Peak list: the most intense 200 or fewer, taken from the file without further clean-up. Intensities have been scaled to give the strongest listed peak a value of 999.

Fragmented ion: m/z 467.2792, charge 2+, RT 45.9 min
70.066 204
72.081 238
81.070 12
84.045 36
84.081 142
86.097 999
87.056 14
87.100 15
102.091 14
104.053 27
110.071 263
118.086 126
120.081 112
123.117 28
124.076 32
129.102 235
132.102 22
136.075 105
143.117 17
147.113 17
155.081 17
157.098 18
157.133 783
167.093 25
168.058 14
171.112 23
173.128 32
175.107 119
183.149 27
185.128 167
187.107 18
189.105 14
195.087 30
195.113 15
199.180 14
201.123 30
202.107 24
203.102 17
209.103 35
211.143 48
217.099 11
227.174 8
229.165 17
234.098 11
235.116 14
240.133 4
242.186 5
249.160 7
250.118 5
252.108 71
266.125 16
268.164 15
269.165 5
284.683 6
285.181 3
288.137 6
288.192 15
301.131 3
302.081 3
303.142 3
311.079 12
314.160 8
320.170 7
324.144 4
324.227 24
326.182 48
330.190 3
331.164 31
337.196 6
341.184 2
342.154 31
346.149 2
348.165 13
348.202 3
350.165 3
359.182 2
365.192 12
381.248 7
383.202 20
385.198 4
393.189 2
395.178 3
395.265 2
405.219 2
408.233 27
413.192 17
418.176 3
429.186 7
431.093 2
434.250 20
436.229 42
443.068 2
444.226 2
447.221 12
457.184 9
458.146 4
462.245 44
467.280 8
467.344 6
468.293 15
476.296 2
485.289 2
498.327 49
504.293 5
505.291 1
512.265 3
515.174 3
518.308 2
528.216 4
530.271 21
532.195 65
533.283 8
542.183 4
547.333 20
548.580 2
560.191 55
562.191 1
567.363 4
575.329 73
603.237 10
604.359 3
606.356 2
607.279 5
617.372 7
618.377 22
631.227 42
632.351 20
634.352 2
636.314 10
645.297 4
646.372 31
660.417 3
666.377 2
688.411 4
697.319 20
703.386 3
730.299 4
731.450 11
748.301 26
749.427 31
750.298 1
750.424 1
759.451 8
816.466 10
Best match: ALGGHPLLGV - secure, 99%
Elemental formula: C43H72N12O11
Share of listed intensity explained: 64%
Source protein: Dickkopf-related protein 1 (DKK1, O94907)
Peak labels: 70.066 is immonium P, 72.081 is immonium V, 86.097 is immonium L/I, 87.100 is immonium L/I isotope, 110.071 is immonium H, 118.086 is y1+, 143.117 is int. LG-CO, 157.098 is y2-H2O+, 157.133 is a2+, 167.093 is int. GH-CO, 171.112 is int. LG, 175.107 is y2+, 183.149 is int. PL-CO, 185.128 is b2+, 195.087 is int. GH, 199.180 is int. LL-CO, 211.143 is int. PL, 227.174 is int. LL, 235.116 is int. HP, 252.108 is int. GGH, 288.192 is y3+, 324.227 is int. PLL, 348.202 is int. HPL, 365.192 is int. LGGH, 381.248 is int. PLLG, 408.233 is a5+, 436.229 is b5+, 467.280 is precursor++, 498.327 is y5+, 533.283 is b6+, 646.372 is b7+, 731.450 is a8+, 749.427 is y8+, 750.424 is y8+ isotope, 759.451 is b8+, 816.466 is b9+
Probably co-isolated: ALCDFGHAV, 2+, precursor 466.72. Ions: 288.137 is b3+, 326.182 is y3+, 383.202 is y4+, 530.271 is y5+, 645.297 is y6+, 748.301 is y7+

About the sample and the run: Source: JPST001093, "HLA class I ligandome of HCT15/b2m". Organism of origin: Homo sapiens. Prep note: protease digestion skipped. Instrument used: Q Exactive.